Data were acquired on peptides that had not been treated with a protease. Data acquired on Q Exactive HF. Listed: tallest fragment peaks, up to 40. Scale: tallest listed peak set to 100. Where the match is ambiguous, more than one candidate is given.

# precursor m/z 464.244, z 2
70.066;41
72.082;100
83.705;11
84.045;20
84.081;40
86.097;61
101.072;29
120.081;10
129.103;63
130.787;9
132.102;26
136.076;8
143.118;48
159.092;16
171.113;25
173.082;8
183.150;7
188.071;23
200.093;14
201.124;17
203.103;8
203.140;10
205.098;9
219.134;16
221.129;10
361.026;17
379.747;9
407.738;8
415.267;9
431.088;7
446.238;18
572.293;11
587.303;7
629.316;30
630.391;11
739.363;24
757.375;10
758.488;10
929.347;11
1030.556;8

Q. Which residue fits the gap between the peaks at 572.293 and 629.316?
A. The observed gap, 57.023, agrees with the residue mass of glycine (G), 57.021.

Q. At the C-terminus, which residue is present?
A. Tryptophan (W).

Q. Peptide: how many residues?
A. Peptide length = 8 residues.

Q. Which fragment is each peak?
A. {"205.098": "y1 +W", "572.293": "y4 +PRN", "629.316": "y5 +G", "757.375": "y6 +Q", "171.113": "b2 +VA", "143.118": "a2", "70.066": "imm P", "72.082": "imm V", "84.045": "imm Q-NH3", "101.072": "imm Q", "159.092": "imm W"}

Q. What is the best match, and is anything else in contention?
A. VAQGPRNW
Match confidence: secure